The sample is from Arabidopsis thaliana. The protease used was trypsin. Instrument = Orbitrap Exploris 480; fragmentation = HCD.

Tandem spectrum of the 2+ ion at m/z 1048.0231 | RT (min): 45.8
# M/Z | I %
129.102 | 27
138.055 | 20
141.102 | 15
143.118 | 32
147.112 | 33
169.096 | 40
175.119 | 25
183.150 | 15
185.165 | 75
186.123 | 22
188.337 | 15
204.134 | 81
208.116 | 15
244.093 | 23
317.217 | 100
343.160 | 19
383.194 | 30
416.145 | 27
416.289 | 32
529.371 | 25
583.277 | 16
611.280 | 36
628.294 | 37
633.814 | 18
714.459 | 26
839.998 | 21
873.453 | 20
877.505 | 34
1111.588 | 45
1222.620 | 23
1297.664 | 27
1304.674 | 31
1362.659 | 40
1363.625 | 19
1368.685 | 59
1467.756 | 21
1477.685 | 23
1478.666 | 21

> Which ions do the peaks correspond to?
ion	m/z
y1 +K	147.112
y2 +G	204.134
y3 +L	317.217
y4 +V	416.289
y5 +L	529.371
y7 +GQ	714.459
y8 +Y	877.505
y10 +SM[Oxidation]	1111.588
y12 +EQ	1368.685
y13 +V	1467.756
b6	628.294
y1-H2O	129.102
y2-H2O	186.123
y11-NH3	1222.620
a2	185.165
internal-NE	244.093
internal-NEV	343.160
internal-GDNE	416.145

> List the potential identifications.
VIGDNEVEQSM[Oxidation]YGQLVLGK (99%)

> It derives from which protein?
At5g45170 (At5g45170, Q6NMA9), residues 227 to 245; the same sequence is also encoded elsewhere (other genes: 4).